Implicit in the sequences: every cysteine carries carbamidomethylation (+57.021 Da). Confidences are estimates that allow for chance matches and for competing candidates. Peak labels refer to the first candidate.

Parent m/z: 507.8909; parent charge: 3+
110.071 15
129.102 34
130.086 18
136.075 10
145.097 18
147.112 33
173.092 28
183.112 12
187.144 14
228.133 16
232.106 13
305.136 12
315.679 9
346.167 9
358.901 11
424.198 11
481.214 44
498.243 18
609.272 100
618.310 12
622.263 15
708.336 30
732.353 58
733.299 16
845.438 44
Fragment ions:
609.272 → b6
481.214 → b5
129.102 → y1-H2O
147.112 → y1
708.336 → b7
130.086 → y1-NH3
228.133 → int. QV
110.071 → immonium H
622.263 → y5-CH4SO
232.106 → b5-H2O++
305.136 → b6++
424.198 → b4
346.167 → b7-NH3++
Best candidate: HGQTGQVQNM[+15.9949]M[+15.9949]MK [0.40] / HGQTGQVQNM[+15.9949]MM[+15.9949]K [0.35] / HGQTGQVQNMM[+15.9949]M[+15.9949]K [0.15]
The fragments leave the site open.
Protein match: GS catalytic domain-containing protein (GLNN, B8CGK1); Observed mass: 1520.651 Da

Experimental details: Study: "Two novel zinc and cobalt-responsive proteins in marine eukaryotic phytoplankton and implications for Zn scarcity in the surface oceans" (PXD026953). Digestion: trypsin. Run on Q Exactive.